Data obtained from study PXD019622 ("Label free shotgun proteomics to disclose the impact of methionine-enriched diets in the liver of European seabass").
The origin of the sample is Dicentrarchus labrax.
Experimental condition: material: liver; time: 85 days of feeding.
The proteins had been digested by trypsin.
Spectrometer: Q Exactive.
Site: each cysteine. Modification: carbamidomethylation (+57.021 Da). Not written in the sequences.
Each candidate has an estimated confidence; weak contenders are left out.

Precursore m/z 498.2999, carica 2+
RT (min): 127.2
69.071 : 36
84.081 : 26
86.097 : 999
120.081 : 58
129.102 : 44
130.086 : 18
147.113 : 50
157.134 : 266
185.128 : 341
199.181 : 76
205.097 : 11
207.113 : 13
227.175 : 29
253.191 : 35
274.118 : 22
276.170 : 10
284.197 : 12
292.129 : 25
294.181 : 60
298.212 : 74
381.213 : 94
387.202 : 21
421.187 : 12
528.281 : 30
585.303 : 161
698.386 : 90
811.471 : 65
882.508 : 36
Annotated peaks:
mz,ion
147.113,y1+ +K
294.181,y2+ +F
381.213,y3+ +S
528.281,y4+ +F
585.303,y5+ +G
698.386,y6+ +L
811.471,y7+ +L
882.508,y8+ +A
185.128,b2+ +IA
298.212,b3+ +L
129.102,y1-H2O+
130.086,y1-NH3+
276.170,y2-H2O+
157.134,a2+
199.181,int LL-CO
205.097,int GF
227.175,int LL
274.118,int GFS-H2O
284.197,int LLG
292.129,int GFS
84.081,Imm-K-NH3
86.097,Imm-L/I
120.081,Imm-F
Assignment: IALLGFSFK, probability 99%
Modifications: none
Molecular formula: C50H78N10O11
Calculated mass: 994.5852 Da
Precursor error: +0.1 ppm
Cleavages seen: 8 of 8
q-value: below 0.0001
Protein: UDP-glucose 6-dehydrogenase (ugdh, A0A8C4ITG8)
Taxon: Dicentrarchus labrax
Measured neutral mass: 994.585 Da
Stretches of unproven order: none